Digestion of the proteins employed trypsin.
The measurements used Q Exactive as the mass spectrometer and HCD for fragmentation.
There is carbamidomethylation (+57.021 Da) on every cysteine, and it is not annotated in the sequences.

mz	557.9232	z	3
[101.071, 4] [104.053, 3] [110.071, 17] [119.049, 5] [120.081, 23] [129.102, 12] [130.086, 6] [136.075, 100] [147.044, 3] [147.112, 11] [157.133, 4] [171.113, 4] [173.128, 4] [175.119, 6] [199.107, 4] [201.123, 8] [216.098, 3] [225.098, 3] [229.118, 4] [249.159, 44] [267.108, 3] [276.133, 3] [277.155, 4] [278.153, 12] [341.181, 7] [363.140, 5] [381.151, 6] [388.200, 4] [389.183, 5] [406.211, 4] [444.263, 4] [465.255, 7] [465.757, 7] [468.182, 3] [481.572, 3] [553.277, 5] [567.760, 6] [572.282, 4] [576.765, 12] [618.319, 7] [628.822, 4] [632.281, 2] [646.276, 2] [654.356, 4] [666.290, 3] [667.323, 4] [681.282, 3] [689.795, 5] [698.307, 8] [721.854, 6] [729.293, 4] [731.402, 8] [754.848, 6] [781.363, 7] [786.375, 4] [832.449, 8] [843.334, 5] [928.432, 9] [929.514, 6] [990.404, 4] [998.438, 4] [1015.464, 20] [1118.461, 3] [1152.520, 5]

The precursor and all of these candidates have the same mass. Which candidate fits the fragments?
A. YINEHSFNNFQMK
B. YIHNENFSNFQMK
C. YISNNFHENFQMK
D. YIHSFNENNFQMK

Candidate A, YINEHSFNNFQMK.

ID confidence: firm, 99%
Ions assigned: 136.075 (immonium Y), 249.159 (a2), 120.081 (immonium F), 1015.464 (y8), 110.071 (immonium H), 576.765 (y9(2+)), 129.102 (y1-H2O), 278.153 (y2), 147.112 (y1), 928.432 (y7), 698.307 (y11(2+)), 781.363 (y6), 130.086 (y1-NH3), 754.848 (y12(2+)), 381.151 (NEH internal), 567.760 (y9-H2O(2+)), 363.140 (NEH-H2O internal), 389.183 (y3-NH3), 689.795 (y11-NH3(2+)), 1152.520 (y9), 553.277 (y4), 998.438 (y8-NH3), 277.155 (b2), 388.200 (y3-H2O), 101.071 (immonium Q), 406.211 (y3), 667.323 (y5), 468.182 (NEHS internal), 267.108 (EH internal), 104.053 (immonium M), 225.098 (HS internal), 276.133 (FQ internal), 632.281 (y10-H2O(2+))